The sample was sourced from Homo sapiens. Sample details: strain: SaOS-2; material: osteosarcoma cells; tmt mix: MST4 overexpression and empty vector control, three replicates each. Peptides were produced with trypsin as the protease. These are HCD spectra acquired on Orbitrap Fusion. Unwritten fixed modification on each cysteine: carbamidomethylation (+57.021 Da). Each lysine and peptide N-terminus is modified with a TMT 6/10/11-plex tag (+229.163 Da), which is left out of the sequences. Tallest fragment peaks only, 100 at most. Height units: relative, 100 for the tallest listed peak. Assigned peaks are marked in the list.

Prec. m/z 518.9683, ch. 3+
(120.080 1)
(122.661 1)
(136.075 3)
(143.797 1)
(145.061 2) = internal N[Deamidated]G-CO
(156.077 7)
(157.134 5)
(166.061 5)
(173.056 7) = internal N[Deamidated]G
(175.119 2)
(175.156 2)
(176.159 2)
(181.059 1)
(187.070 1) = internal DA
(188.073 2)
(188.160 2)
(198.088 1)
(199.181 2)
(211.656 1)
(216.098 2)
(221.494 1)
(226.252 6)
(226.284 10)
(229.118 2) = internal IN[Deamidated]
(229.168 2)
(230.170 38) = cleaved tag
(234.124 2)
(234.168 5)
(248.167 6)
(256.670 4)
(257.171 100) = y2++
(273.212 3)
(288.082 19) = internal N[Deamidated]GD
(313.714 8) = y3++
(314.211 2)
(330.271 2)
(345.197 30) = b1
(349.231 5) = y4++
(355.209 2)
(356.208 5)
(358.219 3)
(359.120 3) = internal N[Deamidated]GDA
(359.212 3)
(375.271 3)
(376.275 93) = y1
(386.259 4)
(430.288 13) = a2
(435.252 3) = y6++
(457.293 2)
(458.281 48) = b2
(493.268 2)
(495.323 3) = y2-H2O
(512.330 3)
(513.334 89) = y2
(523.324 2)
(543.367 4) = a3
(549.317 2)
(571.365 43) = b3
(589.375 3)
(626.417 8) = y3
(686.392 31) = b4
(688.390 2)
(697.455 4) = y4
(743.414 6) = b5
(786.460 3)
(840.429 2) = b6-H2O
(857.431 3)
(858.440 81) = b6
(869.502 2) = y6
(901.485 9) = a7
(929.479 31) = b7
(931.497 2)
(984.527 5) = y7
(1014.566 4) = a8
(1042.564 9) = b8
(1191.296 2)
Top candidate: DIIN[Deamidated]GDAIHK (prob. 99%)
Mods: deamidation on N4 | Elemental formula: C63[13C]8H117N15[15N]2O21 | Calculated mass: 1553.8819 Da | Intensity explained: 84% | Backbone bonds with an ion: 9 of 9 | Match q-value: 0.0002